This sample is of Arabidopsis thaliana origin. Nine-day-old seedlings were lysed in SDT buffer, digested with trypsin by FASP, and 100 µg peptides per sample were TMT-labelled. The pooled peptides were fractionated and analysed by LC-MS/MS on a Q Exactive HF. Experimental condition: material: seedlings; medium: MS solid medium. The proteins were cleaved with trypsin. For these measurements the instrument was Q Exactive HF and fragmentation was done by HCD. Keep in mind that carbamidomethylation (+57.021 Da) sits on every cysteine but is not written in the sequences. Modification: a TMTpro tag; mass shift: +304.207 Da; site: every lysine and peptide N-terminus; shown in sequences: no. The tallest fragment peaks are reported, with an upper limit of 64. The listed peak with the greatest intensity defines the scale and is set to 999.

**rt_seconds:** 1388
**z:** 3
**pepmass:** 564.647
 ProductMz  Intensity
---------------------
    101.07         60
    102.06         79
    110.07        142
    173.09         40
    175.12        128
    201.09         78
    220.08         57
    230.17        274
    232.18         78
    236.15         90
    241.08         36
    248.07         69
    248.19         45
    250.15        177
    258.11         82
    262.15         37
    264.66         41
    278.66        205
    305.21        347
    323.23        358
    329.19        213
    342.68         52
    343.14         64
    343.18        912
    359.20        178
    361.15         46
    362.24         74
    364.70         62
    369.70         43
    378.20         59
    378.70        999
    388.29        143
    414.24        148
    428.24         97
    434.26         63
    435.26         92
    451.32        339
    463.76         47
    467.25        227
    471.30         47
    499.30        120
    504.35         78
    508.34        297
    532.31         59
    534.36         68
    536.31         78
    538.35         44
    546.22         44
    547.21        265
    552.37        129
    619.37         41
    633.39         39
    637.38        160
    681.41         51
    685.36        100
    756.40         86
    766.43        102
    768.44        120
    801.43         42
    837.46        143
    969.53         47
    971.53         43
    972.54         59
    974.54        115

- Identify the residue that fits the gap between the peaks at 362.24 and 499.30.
  Taking the difference yields 137.06, in agreement with histidine (H), residue mass 137.06.

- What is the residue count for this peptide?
  Its length is 11 residues.

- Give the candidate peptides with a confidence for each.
  GHGEAVAEEGK, confident

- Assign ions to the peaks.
  b5++ (378.70), b4++ (343.18), cleaved tag (305.21), y1 (451.32), y2 (508.34), b3++ (278.66), b2++ (250.15), y3 (637.38), y5 (837.46), H immonium (110.07), b2 (499.30), y4 (766.43), b4 (685.36), b6++ (428.24), b5 (756.40), internal GEA (258.11), E immonium (102.06), internal EA (201.09), b1 (362.24), b7++ (463.76), a2 (471.30), b5-H2O++ (369.70), y3-H2O (619.37), internal EA-CO (173.09)